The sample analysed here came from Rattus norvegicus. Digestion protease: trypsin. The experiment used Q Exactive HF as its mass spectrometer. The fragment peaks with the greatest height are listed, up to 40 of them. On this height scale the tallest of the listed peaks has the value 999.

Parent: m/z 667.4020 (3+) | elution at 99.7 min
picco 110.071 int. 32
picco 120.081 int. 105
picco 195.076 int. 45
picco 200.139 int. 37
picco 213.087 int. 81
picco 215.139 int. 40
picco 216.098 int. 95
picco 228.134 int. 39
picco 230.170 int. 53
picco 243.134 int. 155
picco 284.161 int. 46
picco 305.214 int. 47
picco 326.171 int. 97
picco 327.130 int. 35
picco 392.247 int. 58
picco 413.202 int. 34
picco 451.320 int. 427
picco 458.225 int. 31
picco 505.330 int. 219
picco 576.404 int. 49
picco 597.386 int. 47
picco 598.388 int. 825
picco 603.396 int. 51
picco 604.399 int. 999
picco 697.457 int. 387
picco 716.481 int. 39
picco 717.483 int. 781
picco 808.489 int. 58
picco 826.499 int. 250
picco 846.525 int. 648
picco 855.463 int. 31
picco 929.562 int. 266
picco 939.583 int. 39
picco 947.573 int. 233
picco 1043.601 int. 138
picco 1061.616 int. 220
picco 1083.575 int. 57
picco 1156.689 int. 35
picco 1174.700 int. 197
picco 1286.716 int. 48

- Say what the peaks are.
  - 451.320: y1
- 598.388: y2
- 697.457: y3
- 826.499: y4
- 939.583: y5
- 392.247: b1
- 505.330: b2
- 604.399: b3
- 717.483: b4
- 846.525: b5
- 947.573: b6
- 1061.616: b7
- 1174.700: b8
- 808.489: y4-H2O
- 929.562: b6-H2O
- 1043.601: b7-H2O
- 1156.689: b8-H2O
- 1286.716: b9-NH3
- 576.404: a3
- 200.139: internal NL-CO
- 215.139: internal LE-CO
- 216.098: internal TN
- 228.134: internal NL
- 243.134: internal LE
- 458.225: internal LETN
- 120.081: Imm-F
- 305.214: tag ion

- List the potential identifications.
  (+304.21)-SLVLETNLEVFK(+304.21) (prob. 99%)

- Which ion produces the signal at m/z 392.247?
  The ion b1 gives the peak at m/z 392.247; it corresponds to the first residue (S), charge 1+.

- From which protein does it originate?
  Dehydrogenase/reductase 7 (Dhrs7, D4A0T8), residues 145 to 156.

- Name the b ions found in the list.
  b1, b2, b3, b4, b5, b6, b7 and b8.

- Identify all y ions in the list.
  y1, y2, y3, y4 and y5.